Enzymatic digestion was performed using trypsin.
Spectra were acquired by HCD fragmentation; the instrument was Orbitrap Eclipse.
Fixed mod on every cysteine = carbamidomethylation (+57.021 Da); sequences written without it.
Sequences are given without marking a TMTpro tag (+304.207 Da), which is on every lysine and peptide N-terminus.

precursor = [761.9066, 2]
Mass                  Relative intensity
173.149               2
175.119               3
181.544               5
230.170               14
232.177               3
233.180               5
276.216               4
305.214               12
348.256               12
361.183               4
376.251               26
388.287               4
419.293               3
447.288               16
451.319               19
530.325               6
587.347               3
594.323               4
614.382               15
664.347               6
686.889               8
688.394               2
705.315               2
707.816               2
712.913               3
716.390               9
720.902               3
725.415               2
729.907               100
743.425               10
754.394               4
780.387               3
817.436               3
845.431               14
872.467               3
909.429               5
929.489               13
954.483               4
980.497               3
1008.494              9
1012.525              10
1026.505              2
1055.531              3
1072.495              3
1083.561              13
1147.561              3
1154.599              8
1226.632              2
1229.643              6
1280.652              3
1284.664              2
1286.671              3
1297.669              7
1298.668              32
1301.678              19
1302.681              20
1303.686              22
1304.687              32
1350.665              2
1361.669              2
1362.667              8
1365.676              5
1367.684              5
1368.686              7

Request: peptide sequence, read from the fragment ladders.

The neutral mass of the precursor (m/z 761.9066, 2+) is 1521.799 Da.

y-ion series, C-terminus onward, starting at 19.018 (water plus a proton):
y1 451.319: +432.301 = K(+304.21)
y2 614.382: +163.063 = Y
y3 743.425: +129.043 = E
y4 872.467: +129.042 = E
y5 929.489: +57.022 = G
y7 1147.561: +218.072 = tentatively A + M(+15.99), or M + S, order unknown
From the final y ion to the full peptide (MH+): 375.24 = A with the terminal +304.21

Starting from a proton (1.007), the b series reads from the N-terminus:
b1 376.251: +375.244 = A with the terminal +304.21
b2 447.288: +71.037 = A
b3 594.323: +147.035 = M(+15.99)
b? 780.387: +186.064 = tentatively W, or A + D, or E + G, order unknown
b? 909.429: +129.042 = E
b? 1072.495: +163.066 = Y
(MH+ - H2O) less the final b ion: 432.30 = K(+304.21)

Calculated mass 1521.799 Da; matched peptide AAM(+15.99)GEEYK.

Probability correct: 0.99
Annotated peaks: precursor-CH4SO++ = 729.907 | b1 = 376.251 | y1 = 451.319 | b2 = 447.288 | y2 = 614.382 | b6-CH4SO = 845.431 | y7-CH4SO = 1083.561 | y5 = 929.489 | a1 = 348.256 | whole tag = 305.214 | y6-CH4SO = 1012.525 | y3 = 743.425 | b7-CH4SO = 1008.494 | b5-CH4SO = 716.390 | b3-CH4SO = 530.325 | b6 = 909.429 | b3 = 594.323 | b5 = 780.387 | a2 = 419.293 | b7 = 1072.495 | y4 = 872.467 | b4-CH4SO = 587.347 | y7 = 1147.561 | y3-H2O = 725.415